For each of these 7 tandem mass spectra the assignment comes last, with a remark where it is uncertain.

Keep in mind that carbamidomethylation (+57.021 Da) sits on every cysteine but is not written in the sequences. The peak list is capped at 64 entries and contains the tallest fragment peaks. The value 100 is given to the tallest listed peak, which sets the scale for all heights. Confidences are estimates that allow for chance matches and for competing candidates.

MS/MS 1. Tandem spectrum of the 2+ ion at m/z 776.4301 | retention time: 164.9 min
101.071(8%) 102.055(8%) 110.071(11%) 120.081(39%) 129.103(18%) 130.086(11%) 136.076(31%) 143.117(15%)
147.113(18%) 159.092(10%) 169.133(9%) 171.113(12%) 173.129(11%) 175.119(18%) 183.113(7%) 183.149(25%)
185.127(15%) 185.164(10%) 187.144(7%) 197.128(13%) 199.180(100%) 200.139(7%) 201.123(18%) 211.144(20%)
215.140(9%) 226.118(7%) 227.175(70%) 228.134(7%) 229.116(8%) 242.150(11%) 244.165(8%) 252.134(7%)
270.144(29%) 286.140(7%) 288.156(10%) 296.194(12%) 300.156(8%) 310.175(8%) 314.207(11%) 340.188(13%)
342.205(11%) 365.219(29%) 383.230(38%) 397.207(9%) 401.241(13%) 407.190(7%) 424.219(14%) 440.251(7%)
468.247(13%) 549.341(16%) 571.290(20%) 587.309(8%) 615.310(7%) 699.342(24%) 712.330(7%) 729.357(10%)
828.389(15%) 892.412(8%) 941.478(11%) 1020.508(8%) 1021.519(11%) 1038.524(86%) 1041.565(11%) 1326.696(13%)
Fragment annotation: y1 +K at 147.113 | y2 +Y at 310.175 | y3 +N at 424.219 | y4 +F at 571.290 | y6 +GA at 699.342 | y7 +Q[+0.9840] at 828.389 | y8 +L at 941.478 | y9 +P at 1038.524 | b2 +LI at 227.175 | b3 +S at 314.207 | b4 +S at 401.241 | y1-18 at 129.103 | y1-17 at 130.086 | y3-17 at 407.190 | b3-18 at 296.194 | b4-18 at 383.230 | a2 at 199.180 | internal-IS-28 at 173.129 | internal-IS-18 at 183.113 | internal-IP-28 at 183.149 | internal-IS at 201.123 | internal-IP at 211.144 | internal-ISS-18 at 270.144 | internal-ISS at 288.156 | internal-LQ[+0.9840]G at 300.156 | internal-PLQ[+0.9840] at 340.188 | internal-PLQ[+0.9840]G at 397.207 | internal-PLQ[+0.9840]GA at 468.247 | internal-PLQ[+0.9840]GAF at 615.310 | imm. F at 120.081 | imm. Y at 136.076
Possible identities:
- LISSIPLQ[+0.9840]GAFNYK, almost certain, 99%
Elemental formula: C73H114N16O21 | Mass error: +7.2 ppm

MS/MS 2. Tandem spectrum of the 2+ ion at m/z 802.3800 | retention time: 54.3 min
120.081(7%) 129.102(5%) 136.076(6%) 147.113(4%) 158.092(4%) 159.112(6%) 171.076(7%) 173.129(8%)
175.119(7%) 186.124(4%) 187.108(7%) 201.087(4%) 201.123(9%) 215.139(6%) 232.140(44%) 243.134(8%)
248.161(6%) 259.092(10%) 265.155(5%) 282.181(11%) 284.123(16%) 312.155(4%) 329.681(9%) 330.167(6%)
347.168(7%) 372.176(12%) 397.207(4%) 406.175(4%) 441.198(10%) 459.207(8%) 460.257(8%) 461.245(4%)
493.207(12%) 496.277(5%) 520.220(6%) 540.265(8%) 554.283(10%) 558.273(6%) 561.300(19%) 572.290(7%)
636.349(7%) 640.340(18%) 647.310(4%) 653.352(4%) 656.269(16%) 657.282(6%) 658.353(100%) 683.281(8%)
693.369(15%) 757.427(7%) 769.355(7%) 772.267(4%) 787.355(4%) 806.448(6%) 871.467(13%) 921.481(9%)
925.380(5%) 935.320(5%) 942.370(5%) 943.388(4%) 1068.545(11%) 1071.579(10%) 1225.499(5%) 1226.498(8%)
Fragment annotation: y1 +R at 175.119 | y2 +G at 232.140 | y3 +D at 347.168 | y4 +L at 460.257 | y5 +T at 561.300 | y6 +P at 658.353 | y7 +V at 757.427 | y8 +N at 871.467 | y10 +TV at 1071.579 | y1-17 at 158.092 | y6-18 at 640.340 | internal-TLD-18 at 312.155 | internal-TLD at 330.167
Possible identities:
- [+42.0106]-LCGCTVNVPTLDGR, almost certain, 99%
Elemental formula: C65H110N20O23S2 | Mass error: -2.5 ppm

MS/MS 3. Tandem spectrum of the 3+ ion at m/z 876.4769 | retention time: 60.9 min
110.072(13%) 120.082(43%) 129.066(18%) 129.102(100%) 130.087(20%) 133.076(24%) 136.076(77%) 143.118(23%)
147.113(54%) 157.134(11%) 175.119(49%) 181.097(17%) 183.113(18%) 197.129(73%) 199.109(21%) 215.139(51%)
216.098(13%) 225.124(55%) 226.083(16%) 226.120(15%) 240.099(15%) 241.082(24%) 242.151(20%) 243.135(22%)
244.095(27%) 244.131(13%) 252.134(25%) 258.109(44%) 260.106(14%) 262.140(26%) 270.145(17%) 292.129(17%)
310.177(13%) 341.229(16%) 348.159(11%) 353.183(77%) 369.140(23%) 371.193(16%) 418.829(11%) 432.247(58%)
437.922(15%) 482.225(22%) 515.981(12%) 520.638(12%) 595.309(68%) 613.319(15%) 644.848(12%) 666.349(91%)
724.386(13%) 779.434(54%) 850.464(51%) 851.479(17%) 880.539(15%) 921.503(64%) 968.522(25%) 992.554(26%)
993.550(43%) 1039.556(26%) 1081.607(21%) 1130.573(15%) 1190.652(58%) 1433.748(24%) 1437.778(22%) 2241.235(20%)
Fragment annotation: y1 +K at 147.113 | y2 +D at 262.140 | y4 +GL at 432.247 | y5 +Y at 595.309 | y6 +A at 666.349 | y7 +L at 779.434 | y8 +A at 850.464 | y9 +A at 921.503 | y10 +A at 992.554 | y12 +PT at 1190.652 | y14 +NE at 1433.748 | b2 +QI at 242.151 | b13 at 1437.778 | y1-18 at 129.102 | y1-17 at 130.087 | y2-18 at 244.131 | b2-17 at 225.124 | internal-PT-18 at 181.097 | internal-PT at 199.109 | internal-NE-28 at 216.098 | internal-NE-18 at 226.083 | internal-NE at 244.095 | internal-PTA-18 at 252.134 | internal-PTA at 270.145 | internal-AYG at 292.129 | imm. Y at 136.076
Possible identities:
- QISGLN[+0.9840]VLRVINEPTAAALAYGLDK, less likely, 35%
- QISGLNVLRVINEPTAAALAYGLDK selected as M+1, less likely, 25%
- Q[+0.9840]ISGLNVLRVINEPTAAALAYGLDK, less likely, 15%
- QISGLNVLRVIN[+0.9840]EPTAAALAYGLDK, less likely, 10%

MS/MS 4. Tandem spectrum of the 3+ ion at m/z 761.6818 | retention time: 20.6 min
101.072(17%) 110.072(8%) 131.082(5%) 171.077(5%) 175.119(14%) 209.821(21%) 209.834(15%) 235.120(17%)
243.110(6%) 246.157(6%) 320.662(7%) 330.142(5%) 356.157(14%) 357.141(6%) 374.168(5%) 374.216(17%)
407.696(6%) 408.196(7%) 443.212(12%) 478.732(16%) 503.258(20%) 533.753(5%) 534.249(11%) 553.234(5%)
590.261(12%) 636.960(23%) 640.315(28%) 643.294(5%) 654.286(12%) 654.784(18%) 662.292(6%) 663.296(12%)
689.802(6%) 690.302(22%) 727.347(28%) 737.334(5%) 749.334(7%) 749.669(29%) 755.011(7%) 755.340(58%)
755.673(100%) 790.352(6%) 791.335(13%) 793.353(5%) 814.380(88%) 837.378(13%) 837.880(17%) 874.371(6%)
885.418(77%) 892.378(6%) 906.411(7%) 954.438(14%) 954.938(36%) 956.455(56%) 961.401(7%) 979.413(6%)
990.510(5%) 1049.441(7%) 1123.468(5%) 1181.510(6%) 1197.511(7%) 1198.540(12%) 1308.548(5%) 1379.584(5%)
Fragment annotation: y1 +R at 175.119 | y2 +A at 246.157 | y3 +Q at 374.216 | y4 +E at 503.258 | y5 +H at 640.315 | y5^2+ at 320.662 | y6 +S at 727.347 | y7 +S at 814.380 | y7^2+ at 407.696 | y8 +A at 885.418 | y8^2+ at 443.212 | y9 +A at 956.455 | y9^2+ at 478.732 | y13^2+ at 643.294 | y15^2+ +TS at 737.334 | y10-18^2+ at 533.753 | b7-17 at 793.353 | b10-18^2+ at 534.249 | internal-GGQ at 243.110 | internal-SGGQ at 330.142 | imm. Q at 101.072 | imm. H at 110.072
Possible identities:
- [+42.0106]-SGTRHTQTSSGGQAASSHEQAR, highly likely, 90%
Elemental formula: C88H143N35O37 | Mass error: -6.5 ppm

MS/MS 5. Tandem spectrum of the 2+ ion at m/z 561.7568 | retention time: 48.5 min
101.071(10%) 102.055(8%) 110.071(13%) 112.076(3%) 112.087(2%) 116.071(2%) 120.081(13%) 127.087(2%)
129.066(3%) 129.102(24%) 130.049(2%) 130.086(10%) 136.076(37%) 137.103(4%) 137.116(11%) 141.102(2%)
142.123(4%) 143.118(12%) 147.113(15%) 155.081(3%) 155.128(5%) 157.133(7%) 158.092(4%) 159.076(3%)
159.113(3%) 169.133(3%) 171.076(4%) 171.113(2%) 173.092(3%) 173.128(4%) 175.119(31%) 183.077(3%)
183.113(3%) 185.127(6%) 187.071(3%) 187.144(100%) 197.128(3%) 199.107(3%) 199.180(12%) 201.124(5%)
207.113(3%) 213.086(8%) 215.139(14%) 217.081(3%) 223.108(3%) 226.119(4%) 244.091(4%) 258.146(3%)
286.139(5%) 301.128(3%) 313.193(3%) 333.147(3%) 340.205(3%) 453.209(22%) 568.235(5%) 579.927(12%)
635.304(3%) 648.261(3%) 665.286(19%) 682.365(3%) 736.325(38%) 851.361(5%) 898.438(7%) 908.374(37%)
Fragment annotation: y1 +R at 175.119 | y3 +YD at 453.209 | y4 +D at 568.235 | y5 +P at 665.286 | y5^2+ at 333.147 | y6 +A at 736.325 | y8 +GD at 908.374 | b2 +TL at 215.139 | y1-17 at 158.092 | y5-17 at 648.261 | b2-18 at 197.128 | a2 at 187.144 | internal-LG-28 at 143.118 | internal-DA-28 at 159.076 | internal-LG at 171.113 | internal-DA at 187.071 | internal-PD at 213.086 | internal-GDA at 244.091 | internal-LGD at 286.139 | imm. R-17 at 112.087 | imm. Y at 136.076
Possible identities:
- TLGDAPDYDR, almost certain, 99%
Elemental formula: C47H71N13O19 | Mass error: +0.1 ppm

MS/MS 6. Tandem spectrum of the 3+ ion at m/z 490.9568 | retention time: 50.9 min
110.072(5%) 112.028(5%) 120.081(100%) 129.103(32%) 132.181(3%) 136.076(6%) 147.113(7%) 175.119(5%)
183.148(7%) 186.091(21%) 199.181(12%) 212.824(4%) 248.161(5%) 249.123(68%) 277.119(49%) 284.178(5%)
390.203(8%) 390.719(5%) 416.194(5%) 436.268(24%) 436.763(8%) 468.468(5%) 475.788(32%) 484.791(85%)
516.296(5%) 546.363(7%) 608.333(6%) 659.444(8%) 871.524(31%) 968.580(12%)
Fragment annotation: y1 +K at 147.113 | y2 +T at 248.161 | y5 +GKL at 546.363 | y6 +I at 659.444 | y8 +PD at 871.524 | y8^2+ at 436.268 | y9 +P at 968.580 | y9^2+ at 484.791 | b2 +FE at 277.119 | b3 +I at 390.203 | y1-18 at 129.103 | y9-18^2+ at 475.788 | a2 at 249.123 | imm. F at 120.081
Possible identities:
- FEILPPDIGKLTK, almost certain, 99%
Elemental formula: C70H115N15O19 | Mass error: -0.5 ppm

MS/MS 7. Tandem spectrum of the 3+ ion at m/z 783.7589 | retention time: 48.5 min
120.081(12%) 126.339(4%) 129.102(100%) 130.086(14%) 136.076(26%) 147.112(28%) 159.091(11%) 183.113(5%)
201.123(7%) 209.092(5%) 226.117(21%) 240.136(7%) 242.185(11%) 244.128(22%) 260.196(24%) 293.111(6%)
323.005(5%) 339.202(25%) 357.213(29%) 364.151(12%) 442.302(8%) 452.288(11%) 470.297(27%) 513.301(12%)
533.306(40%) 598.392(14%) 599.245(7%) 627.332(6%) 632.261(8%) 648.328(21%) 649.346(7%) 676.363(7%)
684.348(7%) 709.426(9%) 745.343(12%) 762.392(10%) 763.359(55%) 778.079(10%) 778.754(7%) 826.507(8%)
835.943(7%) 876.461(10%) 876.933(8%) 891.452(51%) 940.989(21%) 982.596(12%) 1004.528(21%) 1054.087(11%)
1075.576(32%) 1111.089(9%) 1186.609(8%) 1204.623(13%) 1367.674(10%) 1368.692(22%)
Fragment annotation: y1 +K at 147.112 | y2 +L at 260.196 | y4 +SW at 533.306 | y5 +D at 648.328 | y6 +D at 763.359 | y7 +K at 891.452 | y8 +L at 1004.528 | y9 +A at 1075.576 | y10 +E at 1204.623 | y11 +Y at 1367.674 | y11^2+ at 684.348 | y13^2+ +GV at 762.392 | y15^2+ +EV at 876.461 | y1-18 at 129.102 | y1-17 at 130.086 | y2-18 at 242.185 | y6-18 at 745.343 | y10-18 at 1186.609 | prec-17^3+ at 778.079 | internal-KD at 244.128 | internal-YE at 293.111 | internal-KEV-18 at 339.202 | internal-KEV at 357.213 | internal-YEA at 364.151 | imm. Y at 136.076 | imm. W at 159.091
Possible identities:
- [+43.0058]-KLQGKEVGVYEALKDDSWLK, highly likely, 90%
Elemental formula: C106H169N27O33 | Mass error: +7.3 ppm

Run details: Sample origin: Homo sapiens. How were the ions fragmented? By HCD.